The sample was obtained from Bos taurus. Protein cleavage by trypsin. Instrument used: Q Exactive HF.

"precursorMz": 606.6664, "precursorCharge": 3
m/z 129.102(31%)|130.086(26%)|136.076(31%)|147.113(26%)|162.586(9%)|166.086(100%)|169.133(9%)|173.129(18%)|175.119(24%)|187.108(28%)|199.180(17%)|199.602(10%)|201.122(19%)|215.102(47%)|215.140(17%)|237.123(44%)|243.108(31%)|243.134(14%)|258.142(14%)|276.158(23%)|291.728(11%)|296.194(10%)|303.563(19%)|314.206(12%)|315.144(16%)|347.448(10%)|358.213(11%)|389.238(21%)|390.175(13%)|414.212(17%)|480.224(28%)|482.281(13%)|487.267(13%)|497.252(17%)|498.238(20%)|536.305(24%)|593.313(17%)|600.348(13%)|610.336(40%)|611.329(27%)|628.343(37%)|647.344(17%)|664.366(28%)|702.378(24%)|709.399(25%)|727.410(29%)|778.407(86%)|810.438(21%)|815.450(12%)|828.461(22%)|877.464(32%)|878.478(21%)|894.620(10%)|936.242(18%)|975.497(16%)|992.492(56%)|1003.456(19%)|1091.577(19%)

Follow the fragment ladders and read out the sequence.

Taking the precursor at m/z 606.6664 with its charge of 3+, we get a neutral mass of 1816.977 Da.

y series, C-terminal residue first, counted from water plus a proton (19.018):
y1 147.113: +128.095 = K
y2 276.158: +129.045 = E
y3 389.238: +113.080 = L/I
y4 536.305: +147.067 = F
y5 664.366: +128.061 = Q
y6 778.407: +114.041 = N
y8 992.492: +214.085 = tentatively D + V, order unknown
y9 1091.577: +99.085 = V
The last y ion falls 726.41 short of MH+, which corresponds to a stretch of undetermined residues

The b series goes from the N-terminus, and its starting value is a proton (1.007):
b2 315.144: +314.137 = tentatively Q + W, order unknown
b3 414.212: +99.068 = V
b5 628.343: +214.131 = tentatively L/I + T, order unknown
b6 727.410: +99.067 = V

From these steps alone: [314.137 Da]V[214.131 Da]VV[214.085 Da]NQFLEK. Leu and Ile weigh the same, so both are written L.

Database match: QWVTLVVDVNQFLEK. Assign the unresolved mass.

314.137: QW, 314.138 by calculation
214.131: TL, 214.132 by calculation
214.085: DV, 214.095 by calculation
Peptide mass: 1816.972 Da (calculated).

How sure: high, 99%
Matched peaks: 129.102 y1-H2O | 130.086 y1-NH3 | 147.113 y1 | 173.129 internal VT-CO | 187.108 internal VD-CO | 201.122 internal VT | 215.102 internal VD | 215.140 internal TL | 243.108 internal NQ | 243.134 internal LE | 258.142 y2-H2O | 276.158 y2 | 296.194 internal VTL-H2O | 314.206 internal VTL | 315.144 b2 | 389.238 y3 | 390.175 internal NQF | 414.212 b3 | 497.252 b4-H2O | 498.238 b4-NH3 | 536.305 y4 | 600.348 a5 | 610.336 b5-H2O | 628.343 b5 | 647.344 y5-NH3 | 664.366 y5 | 709.399 b6-H2O | 727.410 b6 | 778.407 y6 | 992.492 y8 | 1091.577 y9